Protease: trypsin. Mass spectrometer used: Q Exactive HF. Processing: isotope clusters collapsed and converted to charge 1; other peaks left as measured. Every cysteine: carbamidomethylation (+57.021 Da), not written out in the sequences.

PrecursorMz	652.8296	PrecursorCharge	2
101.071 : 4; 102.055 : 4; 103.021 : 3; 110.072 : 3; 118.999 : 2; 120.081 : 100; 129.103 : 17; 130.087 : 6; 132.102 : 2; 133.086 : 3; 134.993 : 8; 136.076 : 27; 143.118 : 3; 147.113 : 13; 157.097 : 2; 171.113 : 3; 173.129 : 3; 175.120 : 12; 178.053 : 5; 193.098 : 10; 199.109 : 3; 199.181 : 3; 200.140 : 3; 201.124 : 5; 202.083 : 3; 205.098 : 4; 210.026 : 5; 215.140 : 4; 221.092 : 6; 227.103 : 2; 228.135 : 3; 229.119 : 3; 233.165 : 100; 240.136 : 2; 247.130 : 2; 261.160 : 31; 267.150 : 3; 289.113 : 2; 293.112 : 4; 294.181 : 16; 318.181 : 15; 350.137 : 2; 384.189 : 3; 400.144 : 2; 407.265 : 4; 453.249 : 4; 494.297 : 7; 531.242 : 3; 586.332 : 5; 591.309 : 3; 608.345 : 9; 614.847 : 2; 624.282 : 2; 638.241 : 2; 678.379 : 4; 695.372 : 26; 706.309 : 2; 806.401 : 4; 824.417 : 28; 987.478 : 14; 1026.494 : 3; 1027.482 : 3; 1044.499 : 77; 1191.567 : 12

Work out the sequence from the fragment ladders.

The precursor ion at m/z 652.8296 carries charge 2+, so its neutral mass is 1303.645 Da.

Beginning at water plus a proton (19.018), read the y ions from the C-terminus:
y1 147.113: +128.095 = K
y2 294.181: +147.068 = F
y3 407.265: +113.084 = L/I
y4 494.297: +87.032 = S
y5 608.345: +114.048 = N
y6 695.372: +87.027 = S
y7 824.417: +129.045 = E
y8 987.478: +163.061 = Y
y9 1044.499: +57.021 = G
y10 1191.567: +147.068 = F
From the last y ion up to MH+: 113.08 = L/I

b series (read from the N-terminus; start 1.007, a proton):
b2 261.160: +260.153 = possibly F + L/I
b3 318.181: +57.021 = G

The peptide comes out as LFGYESNSLFK, calculated mass 1303.645 Da. Caveat: nothing in these steps tells L from I.

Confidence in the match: very strong
Explained peaks: 233.17 -> a2, 120.08 -> immonium F, 1044.50 -> y9, 261.16 -> b2, 824.42 -> y7, 136.08 -> immonium Y, 695.37 -> y6, 129.10 -> y1-H2O, 294.18 -> y2, 318.18 -> b3, 987.48 -> y8, 147.11 -> y1, 1191.57 -> y10, 193.10 -> internal-GY-CO, 608.35 -> y5, 494.30 -> y4, 130.09 -> y1-NH3, 221.09 -> internal-GY, 201.12 -> internal-SL, 293.11 -> internal-YE, 205.10 -> internal-FG, 407.27 -> y3, 102.06 -> immonium E, 806.40 -> y7-H2O, 1027.48 -> y9-NH3, 1026.49 -> y9-H2O, 173.13 -> internal-SL-CO, 202.08 -> internal-SN, 591.31 -> y5-NH3, 350.14 -> internal-GYE, 289.11 -> internal-SNS